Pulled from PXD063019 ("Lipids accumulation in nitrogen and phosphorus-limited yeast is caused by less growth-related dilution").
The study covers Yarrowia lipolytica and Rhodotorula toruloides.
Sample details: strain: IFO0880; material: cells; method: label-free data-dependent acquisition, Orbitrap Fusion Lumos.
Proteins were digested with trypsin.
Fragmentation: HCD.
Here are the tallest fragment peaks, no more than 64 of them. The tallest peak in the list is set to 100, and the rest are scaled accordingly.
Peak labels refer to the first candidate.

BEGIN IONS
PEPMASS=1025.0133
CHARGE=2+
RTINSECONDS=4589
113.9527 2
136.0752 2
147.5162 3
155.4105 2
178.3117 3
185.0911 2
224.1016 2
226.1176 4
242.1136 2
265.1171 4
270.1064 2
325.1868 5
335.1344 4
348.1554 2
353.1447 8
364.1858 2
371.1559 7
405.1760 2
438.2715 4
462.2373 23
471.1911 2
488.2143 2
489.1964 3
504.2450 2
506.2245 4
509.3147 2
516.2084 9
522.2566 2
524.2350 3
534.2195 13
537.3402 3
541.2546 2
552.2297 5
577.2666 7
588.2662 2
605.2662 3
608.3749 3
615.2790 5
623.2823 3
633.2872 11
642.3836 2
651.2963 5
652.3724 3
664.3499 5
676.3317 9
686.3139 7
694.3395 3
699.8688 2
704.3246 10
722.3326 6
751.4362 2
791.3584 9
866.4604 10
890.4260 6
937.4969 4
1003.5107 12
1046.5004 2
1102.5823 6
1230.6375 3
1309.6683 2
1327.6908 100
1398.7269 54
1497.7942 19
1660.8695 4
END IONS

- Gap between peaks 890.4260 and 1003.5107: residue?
  That is a gap of 113.0847, so it matches leucine or isoleucine (L/I) (residue mass 113.0841).

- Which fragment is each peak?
  462.2373 y4, 577.2666 y5, 676.3317 y6, 791.3584 y7, 890.4260 y8, 1003.5107 y9, 1102.5823 y10, 1230.6375 y11, 1327.6908 y12, 664.3499 y12(2+), 1398.7269 y13, 699.8688 y13(2+), 1497.7942 y14, 1660.8695 y15, 552.2297 b5, 651.2963 b6, 722.3326 b7, 348.1554 y3-NH3, 1309.6683 y12-H2O, 270.1064 b3-H2O, 371.1559 b4-H2O, 534.2195 b5-H2O, 633.2872 b6-H2O, 704.3246 b7-H2O, 524.2350 a5, 694.3395 a7, 185.0911 PS internal, 226.1176 PQ internal, 265.1171 TY internal, 325.1868 PQV internal, 364.1858 TYV internal, 438.2715 PQVL internal, 537.3402 PQVLV internal, 136.0752 imm(Y)

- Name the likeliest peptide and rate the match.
  EGTTYVAPQVLVDVDPSMK
Confidence in the match: 99%

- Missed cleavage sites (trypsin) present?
  Zero missed sites.